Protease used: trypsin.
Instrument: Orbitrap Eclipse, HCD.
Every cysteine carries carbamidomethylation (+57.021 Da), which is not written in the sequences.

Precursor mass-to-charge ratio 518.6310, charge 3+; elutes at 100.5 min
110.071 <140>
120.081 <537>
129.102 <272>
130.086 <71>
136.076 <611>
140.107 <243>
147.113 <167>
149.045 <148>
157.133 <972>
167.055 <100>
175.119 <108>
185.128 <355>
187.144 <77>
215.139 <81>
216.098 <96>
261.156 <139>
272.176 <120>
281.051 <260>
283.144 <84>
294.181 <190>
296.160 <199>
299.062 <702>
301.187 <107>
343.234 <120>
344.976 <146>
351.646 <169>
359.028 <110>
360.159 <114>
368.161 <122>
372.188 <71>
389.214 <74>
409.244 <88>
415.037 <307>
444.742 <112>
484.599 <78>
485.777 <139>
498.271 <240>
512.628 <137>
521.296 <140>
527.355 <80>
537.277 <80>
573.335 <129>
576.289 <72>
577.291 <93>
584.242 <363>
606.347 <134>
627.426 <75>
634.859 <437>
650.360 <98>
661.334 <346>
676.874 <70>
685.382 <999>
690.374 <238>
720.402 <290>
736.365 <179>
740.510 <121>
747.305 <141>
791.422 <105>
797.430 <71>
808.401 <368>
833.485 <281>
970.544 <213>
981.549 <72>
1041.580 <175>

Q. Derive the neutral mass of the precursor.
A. The m/z less the proton mass (1.00728), all multiplied by 3, is 1552.871 Da.

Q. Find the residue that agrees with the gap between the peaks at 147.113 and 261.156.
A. The spacing of 114.043 matches asparagine (N), whose residue mass is 114.043.

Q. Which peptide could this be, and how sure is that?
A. ALTGGIAHLFK[+56.0262]QNK, probability 0.90

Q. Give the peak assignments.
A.
y1 147.113
y2 261.156
y3 389.214
y4 573.335
y5 720.402
y6 833.485
y7 970.544
y7 2+ 485.777
y8 1041.580
y8 2+ 521.296
y10 2+ 606.347
y11 2+ 634.859
y12 2+ 685.382
b2 185.128
b10 981.549
y1-H2O 129.102
y1-NH3 130.086
y3-NH3 372.188
y12-NH3 2+ 676.874
a2 157.133
precursor-H2O 3+ 512.628
int. LT-CO 187.144
int. LT 215.139
int. TGG 216.098
Imm-H 110.071
Imm-F 120.081